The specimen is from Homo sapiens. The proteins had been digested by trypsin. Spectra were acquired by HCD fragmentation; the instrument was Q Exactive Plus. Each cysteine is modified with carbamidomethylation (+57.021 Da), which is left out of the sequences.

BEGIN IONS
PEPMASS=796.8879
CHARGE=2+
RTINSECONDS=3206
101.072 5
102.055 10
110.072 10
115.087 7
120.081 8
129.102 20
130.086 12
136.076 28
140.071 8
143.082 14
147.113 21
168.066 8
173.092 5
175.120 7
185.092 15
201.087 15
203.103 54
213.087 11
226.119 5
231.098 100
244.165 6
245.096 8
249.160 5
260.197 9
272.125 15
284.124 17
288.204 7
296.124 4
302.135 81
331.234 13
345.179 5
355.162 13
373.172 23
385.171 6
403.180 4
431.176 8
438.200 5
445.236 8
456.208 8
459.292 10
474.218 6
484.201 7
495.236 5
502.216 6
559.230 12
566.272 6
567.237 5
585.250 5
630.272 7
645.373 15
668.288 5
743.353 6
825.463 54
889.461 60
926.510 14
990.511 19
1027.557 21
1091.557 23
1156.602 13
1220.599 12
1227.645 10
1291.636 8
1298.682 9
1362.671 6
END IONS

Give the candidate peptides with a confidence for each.
TEAAETTPM[+15.9949]WQALK
Confidence: confident, 99%

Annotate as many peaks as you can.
{"101.07": "imm Q", "102.06": "imm E", "115.09": "int(AA-CO)", "129.10": "y1-H2O", "130.09": "y1-NH3", "143.08": "int(AA)", "147.11": "y1", "173.09": "int(EA-CO)", "201.09": "int(EA)", "203.10": "a2", "213.09": "b2-H2O", "231.10": "b2", "245.10": "int(PM[+15.9949])", "260.20": "y2", "272.13": "int(EAA)", "284.12": "b3-H2O", "302.14": "b3", "331.23": "y3", "345.18": "a4", "355.16": "b4-H2O", "373.17": "b4", "403.18": "int(AETT)", "431.18": "int(PM[+15.9949]W)", "445.24": "y7++", "459.29": "y4", "474.22": "a5", "484.20": "b5-H2O", "502.22": "b5", "559.23": "int(PM[+15.9949]WQ)", "585.25": "b6-H2O", "630.27": "int(PM[+15.9949]WQA)", "645.37": "y5", "743.35": "int(PM[+15.9949]WQAL)", "825.46": "y7-CH4SO", "889.46": "y7", "926.51": "y8-CH4SO", "990.51": "y8", "1027.56": "y9-CH4SO", "1091.56": "y9", "1156.60": "y10-CH4SO", "1220.60": "y10", "1227.65": "y11-CH4SO", "1291.64": "y11", "1298.68": "y12-CH4SO", "1362.67": "y12"}